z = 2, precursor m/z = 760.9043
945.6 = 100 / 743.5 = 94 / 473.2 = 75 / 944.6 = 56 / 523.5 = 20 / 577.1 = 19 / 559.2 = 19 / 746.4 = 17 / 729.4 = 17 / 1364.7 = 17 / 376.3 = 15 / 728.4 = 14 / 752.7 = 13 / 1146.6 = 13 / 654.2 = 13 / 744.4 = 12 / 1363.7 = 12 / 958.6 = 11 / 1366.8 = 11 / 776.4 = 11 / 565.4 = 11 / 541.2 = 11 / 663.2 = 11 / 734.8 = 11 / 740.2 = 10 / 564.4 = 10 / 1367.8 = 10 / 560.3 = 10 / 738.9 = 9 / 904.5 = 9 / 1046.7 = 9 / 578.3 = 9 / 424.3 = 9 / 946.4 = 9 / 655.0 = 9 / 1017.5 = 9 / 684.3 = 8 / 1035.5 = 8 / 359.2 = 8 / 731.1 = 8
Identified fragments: 473.2 -> y7²⁺ | 944.6 -> y7 | 523.5 -> y8²⁺ | 577.1 -> b6 | 559.2 -> b6-H2O | 376.3 -> y1 | 663.2 -> y4 | 564.4 -> y3 | 578.3 -> b6 isotope | 424.3 -> y6²⁺ | 359.2 -> y1-NH3
Putative peptide: DVSSSTPPSVTSK[TMT6plex] (almost certain, 99%)
PTMs: a TMT 6/10/11-plex tag on K13
Monoisotopic mass: 1519.7933 Da
Precursor error: +0.5 ppm
Matched intensity: 34%
Bond coverage: 6 of 12
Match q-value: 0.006

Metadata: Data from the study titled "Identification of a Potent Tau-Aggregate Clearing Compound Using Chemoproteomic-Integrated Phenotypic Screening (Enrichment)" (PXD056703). Species sampled: Homo sapiens. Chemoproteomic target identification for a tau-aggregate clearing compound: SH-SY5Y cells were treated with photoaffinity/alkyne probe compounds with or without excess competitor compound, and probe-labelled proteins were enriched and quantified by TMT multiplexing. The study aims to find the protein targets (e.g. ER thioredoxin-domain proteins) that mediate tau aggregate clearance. The proteins had been digested by trypsin. How were the spectra acquired? On Orbitrap Fusion Lumos, using CID. The fragment scans are low resolution (about ±0.5 m/z).